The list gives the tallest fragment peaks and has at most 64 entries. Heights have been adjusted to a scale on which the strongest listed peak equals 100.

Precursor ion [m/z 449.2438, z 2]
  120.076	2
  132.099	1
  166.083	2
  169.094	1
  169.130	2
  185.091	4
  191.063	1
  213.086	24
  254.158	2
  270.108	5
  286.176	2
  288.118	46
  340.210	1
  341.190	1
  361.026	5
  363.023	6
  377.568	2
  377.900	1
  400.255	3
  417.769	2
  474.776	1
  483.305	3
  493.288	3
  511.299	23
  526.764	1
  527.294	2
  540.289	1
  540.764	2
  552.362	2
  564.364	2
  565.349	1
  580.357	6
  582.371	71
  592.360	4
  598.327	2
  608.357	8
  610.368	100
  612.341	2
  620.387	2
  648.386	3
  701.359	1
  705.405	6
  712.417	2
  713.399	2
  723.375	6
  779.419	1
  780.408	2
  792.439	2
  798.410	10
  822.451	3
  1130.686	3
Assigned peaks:
m/z 191.063: y2
m/z 288.118: y3
m/z 701.359: y7
m/z 798.410: y8
m/z 511.299: b5
m/z 610.368: b6
m/z 822.451: b8
m/z 270.108: y3-18
m/z 780.408: y8-18
m/z 493.288: b5-18
m/z 592.360: b6-18
m/z 169.130: a2
m/z 483.305: a5
m/z 582.371: a6
m/z 185.091: int. PD-28
m/z 213.086: int. PD
Interpretation: VPRASVPDG (confidence 0.99)
Modifications: none | Intensity explained: 77% | Bonds covered: 6 of 8 | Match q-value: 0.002 | Species: Homo sapiens | Measured neutral mass: 896.473 Da

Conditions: The sample originates from Homo sapiens. Recorded for this sample: strain: C1R.B*07:02; material: B-lymphoblastoid cells; genotype: transfected with HLA-B*07:02; treatment: uninfected; extract: HLA class I peptides immunopurified with W6/32 antibody; fraction: pool 6. Digestion protocol: none (no protease). Data acquired on Q Exactive.